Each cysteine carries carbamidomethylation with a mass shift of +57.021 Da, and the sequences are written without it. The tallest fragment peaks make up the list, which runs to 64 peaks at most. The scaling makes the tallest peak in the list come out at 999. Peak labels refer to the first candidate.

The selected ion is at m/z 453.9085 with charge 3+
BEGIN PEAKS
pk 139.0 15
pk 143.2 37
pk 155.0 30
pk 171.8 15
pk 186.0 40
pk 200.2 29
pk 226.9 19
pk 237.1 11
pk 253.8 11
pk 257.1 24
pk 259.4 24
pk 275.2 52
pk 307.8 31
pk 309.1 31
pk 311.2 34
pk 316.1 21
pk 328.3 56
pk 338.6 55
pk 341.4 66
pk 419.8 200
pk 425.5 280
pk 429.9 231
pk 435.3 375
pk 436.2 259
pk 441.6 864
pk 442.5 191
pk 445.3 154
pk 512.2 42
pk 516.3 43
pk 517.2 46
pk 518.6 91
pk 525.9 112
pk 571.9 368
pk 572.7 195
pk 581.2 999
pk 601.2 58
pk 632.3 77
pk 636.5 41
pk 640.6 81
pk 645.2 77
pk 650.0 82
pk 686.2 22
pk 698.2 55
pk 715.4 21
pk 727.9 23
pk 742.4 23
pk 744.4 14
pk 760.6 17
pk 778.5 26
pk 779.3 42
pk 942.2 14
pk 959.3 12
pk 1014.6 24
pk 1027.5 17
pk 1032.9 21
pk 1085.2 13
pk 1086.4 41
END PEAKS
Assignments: {"275.2": "y2 +KK", "517.2": "y4 +VE(+14.02)", "632.3": "y5 +D", "445.3": "y7^2+ +EQ", "516.3": "y9^2+ +AA", "581.2": "y10^2+ +E", "200.2": "b2 +AK", "257.1": "y2-H2O", "571.9": "y10-H2O^2+", "311.2": "b3-H2O"}
Proposed peptides: {"AKEAAEQDVE(+14.02)KK": "probable, 85%"}
Modified residues: methylation on E10
Elemental formula: C57H98N16O22
Precursor mass error: -0.4 ppm
Matched intensity: 31%
Bond coverage: 6 of 11
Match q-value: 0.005

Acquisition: Species: Homo sapiens. Sample conditions: strain: MCF-7; material: cells; extract: immunoprecipitate, in-gel trypsin digest. The protease here was trypsin. Fragment tolerance: 0.5 m/z.